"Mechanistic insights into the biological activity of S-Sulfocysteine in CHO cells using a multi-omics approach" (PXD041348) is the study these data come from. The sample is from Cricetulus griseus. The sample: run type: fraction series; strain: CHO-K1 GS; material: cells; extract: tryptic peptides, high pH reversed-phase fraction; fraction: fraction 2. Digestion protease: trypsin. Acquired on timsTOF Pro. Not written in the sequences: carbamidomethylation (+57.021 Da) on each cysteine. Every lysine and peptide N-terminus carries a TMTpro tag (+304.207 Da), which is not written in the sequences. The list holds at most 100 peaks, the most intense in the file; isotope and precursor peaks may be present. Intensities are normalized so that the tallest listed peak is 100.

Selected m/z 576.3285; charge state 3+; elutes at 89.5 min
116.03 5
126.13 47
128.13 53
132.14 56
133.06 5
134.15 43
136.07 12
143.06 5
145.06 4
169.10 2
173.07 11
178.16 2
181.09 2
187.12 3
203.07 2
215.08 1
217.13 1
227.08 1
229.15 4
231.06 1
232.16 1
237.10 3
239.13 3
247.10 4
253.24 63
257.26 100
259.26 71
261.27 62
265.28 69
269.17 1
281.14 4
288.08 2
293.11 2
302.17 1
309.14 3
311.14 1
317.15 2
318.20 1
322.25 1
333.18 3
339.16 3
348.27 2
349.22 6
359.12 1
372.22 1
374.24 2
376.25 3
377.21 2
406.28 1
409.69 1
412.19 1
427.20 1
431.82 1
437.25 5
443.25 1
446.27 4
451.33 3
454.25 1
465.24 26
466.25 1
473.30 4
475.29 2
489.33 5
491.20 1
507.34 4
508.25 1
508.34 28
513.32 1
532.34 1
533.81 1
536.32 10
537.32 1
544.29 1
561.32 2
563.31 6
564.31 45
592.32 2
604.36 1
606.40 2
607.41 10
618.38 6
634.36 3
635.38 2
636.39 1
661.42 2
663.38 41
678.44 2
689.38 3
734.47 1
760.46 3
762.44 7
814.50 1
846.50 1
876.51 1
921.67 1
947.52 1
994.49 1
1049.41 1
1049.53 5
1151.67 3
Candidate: CVVVGDDAVGK 99%
Modified residues: only the fixed ones
Chemical formula: C62[13C]14H129N15[15N]4O23S
Share of listed intensity explained: 42%
Cleavages seen: 8 of 10
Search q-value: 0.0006
Order not shown by the fragments: G5-D7
Assigned peaks: tag reporter 126.13 | tag reporter 128.13 | tag reporter 132.14 | tag reporter 134.15 | internal GDD 288.08 | a1+ 437.25 | y1+ 451.33 | b1+ 465.24 | b1+ iso1 466.25 | y2+ 508.34 | a2+ 536.32 | a2+ iso1 537.32 | b2+ 564.31 | y3+ 607.41 | a3+ 635.38 | a3+ iso1 636.39 | y4-NH3+ 661.42 | b3+ 663.38 | y4+ 678.44 | b4+ 762.44 | y7-H2O+ 947.52 | b7+ 1049.53